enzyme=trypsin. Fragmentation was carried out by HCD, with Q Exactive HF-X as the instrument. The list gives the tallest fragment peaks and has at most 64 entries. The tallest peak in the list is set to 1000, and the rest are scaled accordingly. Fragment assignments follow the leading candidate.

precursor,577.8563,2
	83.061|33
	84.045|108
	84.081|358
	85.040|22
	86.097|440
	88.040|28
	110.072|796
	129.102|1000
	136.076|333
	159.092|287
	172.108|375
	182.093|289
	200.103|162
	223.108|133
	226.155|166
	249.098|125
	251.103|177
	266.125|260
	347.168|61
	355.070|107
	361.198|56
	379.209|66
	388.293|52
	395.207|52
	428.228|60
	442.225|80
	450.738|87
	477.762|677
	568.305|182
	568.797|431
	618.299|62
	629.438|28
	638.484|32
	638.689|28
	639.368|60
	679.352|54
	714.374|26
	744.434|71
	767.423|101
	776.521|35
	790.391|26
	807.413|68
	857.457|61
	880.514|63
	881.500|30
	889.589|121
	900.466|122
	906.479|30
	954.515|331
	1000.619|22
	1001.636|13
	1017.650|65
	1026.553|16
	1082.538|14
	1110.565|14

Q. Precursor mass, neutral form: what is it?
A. Take the m/z, subtract 1.00728, multiply what remains by 2, and you get 1153.698 Da.

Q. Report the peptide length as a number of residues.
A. Number of residues: 9.

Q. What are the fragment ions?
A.
y(3)	388.293
y(5)	629.438
y(7)	889.589
y(8)	1017.650
b(2)	266.125
b(3)	379.209
b(5)	639.368
b(6)	767.423
b(7)	880.514
y(1)-H2O	129.102
y(8)-NH3	1000.619
b(2)-NH3	249.098
b(3)-H2O	361.198
Imm-Q-NH3	84.045
Imm-K-NH3	84.081
Imm-L/I	86.097
Imm-H	110.072

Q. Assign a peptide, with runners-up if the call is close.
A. HQLFLQLKK [99%]

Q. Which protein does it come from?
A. G protein pathway suppressor 2 (Gps2, Q921N8), residues 84 to 92.

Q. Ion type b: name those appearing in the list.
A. b2, b3, b5, b6 and b7.